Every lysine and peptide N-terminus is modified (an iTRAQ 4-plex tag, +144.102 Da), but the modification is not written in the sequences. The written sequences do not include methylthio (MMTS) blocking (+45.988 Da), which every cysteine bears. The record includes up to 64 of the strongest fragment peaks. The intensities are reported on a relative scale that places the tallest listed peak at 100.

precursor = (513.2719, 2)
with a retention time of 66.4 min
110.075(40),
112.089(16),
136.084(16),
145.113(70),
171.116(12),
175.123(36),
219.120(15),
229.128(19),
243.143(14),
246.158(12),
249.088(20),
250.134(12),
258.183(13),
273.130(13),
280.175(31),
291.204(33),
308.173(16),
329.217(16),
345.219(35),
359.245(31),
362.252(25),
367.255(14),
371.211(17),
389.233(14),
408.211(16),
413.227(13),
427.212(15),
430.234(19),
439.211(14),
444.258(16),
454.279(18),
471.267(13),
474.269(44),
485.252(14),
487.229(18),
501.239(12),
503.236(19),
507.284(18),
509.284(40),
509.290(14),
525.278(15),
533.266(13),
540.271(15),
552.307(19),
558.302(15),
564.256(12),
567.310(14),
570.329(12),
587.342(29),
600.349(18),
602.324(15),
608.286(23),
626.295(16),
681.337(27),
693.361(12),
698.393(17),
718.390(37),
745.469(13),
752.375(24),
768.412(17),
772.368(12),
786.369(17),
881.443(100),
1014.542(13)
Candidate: YMLEAVR
Match confidence: more likely than not, 75%
Lower-ranked matches: YMIEAVR, less likely, 25%
Mass alone cannot separate the I and L versions.
Ion assignments for the leading candidate: y4-NH3^2 at 229.128; a1 at 280.175; b1 at 308.173; y3 at 345.219; b2 at 439.211; y4 at 474.269; b3 at 552.307; y5-NH3 at 570.329; y5 at 587.342; b4 at 681.337; y6 at 718.390; b5 at 752.375

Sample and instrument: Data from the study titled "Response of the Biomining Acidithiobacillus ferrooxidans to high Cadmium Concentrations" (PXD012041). The sample comes from Acidithiobacillus ferrooxidans ATCC 53993. Recorded for this sample: strain: ATCC 53993; material: cells; itraq mix: control (114), adapted to 100 mM CdSO4 (115), 60 min shock in 75 mM CdSO4 (116). The sample was digested using trypsin. Recorded on TripleTOF 5600.